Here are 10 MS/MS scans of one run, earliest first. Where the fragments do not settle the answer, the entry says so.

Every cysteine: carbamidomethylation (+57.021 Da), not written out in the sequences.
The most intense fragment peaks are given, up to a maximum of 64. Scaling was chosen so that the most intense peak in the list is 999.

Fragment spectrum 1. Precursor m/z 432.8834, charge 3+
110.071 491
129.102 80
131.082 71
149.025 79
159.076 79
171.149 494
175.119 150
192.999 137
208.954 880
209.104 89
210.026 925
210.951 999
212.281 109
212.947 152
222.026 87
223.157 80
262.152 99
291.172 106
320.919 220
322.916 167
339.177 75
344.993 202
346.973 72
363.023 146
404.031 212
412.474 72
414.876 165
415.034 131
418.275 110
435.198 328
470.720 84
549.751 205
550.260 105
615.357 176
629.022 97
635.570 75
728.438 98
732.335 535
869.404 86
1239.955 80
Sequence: no reliable match

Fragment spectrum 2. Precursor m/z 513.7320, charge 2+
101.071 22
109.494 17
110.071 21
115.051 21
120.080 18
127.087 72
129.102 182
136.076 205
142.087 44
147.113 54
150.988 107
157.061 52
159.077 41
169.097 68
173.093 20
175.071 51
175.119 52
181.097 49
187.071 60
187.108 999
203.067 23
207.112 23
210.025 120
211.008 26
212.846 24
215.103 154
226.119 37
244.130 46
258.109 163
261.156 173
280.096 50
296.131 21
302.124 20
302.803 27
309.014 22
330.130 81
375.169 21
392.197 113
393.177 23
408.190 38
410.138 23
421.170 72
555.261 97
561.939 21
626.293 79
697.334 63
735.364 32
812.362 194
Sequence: unknown

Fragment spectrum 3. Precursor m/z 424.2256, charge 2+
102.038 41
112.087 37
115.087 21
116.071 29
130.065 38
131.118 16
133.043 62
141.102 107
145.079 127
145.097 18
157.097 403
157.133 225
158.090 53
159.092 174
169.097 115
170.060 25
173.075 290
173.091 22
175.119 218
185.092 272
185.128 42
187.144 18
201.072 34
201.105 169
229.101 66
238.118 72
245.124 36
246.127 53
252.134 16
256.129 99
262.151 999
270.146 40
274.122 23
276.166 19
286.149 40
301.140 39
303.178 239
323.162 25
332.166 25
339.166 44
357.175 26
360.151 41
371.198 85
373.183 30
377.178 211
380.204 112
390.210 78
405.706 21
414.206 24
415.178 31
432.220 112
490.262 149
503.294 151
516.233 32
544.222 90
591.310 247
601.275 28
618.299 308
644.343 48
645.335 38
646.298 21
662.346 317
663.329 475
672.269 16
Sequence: ALCLNTR 0.90
Intensity explained: 21%
Cleavages seen: 5 of 6
Residues whose order the peaks leave open: A1-L2
Assigned peaks: 112.087 is imm. R-NH3; 133.043 is imm. C(cam); 157.133 is a2; 158.090 is y1-NH3; 175.119 is y1; 185.128 is b2; 276.166 is y2; 323.162 is y5-H2O++; 332.166 is y5++; 373.183 is y3-NH3; 390.210 is y3; 503.294 is y4; 646.298 is y5-NH3; 663.329 is y5

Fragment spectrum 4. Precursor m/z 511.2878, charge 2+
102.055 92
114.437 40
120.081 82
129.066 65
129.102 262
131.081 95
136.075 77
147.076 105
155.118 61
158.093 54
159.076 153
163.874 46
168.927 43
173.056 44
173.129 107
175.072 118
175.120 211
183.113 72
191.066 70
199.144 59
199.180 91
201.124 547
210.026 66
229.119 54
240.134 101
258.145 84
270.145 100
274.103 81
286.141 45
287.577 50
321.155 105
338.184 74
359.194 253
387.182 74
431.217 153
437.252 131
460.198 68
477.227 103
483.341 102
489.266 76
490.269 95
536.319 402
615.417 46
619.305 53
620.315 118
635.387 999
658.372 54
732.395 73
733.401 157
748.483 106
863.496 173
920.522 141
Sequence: not identified

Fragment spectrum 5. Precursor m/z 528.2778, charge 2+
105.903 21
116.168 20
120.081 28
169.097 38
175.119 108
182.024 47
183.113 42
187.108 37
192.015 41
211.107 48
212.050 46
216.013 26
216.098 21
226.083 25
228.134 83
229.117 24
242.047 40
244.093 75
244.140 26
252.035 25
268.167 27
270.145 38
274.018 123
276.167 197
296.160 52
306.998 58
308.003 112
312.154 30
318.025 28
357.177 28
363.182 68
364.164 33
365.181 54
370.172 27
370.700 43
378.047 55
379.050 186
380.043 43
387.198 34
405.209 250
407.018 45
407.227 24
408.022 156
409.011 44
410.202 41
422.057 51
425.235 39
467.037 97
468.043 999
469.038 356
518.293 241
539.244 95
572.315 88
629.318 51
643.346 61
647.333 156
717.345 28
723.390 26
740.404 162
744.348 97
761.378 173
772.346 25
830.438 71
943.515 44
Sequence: none found

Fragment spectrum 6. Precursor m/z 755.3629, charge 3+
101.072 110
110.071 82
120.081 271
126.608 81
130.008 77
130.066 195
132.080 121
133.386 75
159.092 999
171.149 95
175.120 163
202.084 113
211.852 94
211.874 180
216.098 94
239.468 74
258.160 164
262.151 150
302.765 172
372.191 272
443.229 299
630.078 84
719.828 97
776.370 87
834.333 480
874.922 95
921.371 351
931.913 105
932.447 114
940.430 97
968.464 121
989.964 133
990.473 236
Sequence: unknown

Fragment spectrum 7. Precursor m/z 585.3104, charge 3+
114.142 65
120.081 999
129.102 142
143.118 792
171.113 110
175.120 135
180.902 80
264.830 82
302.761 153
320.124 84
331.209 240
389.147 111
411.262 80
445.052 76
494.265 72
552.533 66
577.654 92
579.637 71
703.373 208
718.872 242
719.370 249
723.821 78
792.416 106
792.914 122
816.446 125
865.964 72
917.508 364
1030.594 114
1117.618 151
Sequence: no reliable match

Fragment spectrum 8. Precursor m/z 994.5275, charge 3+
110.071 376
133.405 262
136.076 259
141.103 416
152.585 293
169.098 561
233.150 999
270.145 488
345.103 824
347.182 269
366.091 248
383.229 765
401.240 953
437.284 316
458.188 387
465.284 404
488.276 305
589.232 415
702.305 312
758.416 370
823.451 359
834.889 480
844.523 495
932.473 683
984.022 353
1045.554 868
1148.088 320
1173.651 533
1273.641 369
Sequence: unidentified

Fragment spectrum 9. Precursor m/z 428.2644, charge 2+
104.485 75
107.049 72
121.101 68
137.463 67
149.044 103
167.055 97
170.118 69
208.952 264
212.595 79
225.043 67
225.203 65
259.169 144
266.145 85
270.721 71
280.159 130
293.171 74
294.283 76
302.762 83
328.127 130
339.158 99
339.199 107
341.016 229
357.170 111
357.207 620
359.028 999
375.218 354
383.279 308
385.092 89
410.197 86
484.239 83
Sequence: not identified

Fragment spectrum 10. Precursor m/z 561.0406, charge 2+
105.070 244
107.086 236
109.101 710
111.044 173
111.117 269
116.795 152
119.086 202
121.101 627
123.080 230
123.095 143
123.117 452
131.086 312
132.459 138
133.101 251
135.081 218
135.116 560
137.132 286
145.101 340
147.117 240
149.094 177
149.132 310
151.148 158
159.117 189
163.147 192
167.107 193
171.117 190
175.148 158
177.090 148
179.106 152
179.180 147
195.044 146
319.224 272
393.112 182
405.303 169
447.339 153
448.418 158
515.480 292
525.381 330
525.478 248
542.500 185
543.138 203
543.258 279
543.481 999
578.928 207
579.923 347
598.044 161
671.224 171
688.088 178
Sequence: none found

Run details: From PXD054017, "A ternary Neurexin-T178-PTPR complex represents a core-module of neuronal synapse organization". Species in the dataset: Mus musculus and Rattus norvegicus. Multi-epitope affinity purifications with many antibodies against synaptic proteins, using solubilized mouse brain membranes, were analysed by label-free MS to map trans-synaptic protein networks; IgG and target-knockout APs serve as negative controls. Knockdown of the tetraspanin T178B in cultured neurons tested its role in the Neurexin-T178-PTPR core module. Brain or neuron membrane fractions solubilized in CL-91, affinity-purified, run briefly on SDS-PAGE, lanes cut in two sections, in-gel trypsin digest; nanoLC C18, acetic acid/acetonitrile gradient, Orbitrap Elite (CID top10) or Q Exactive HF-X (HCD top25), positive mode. Protein digestion was performed with trypsin.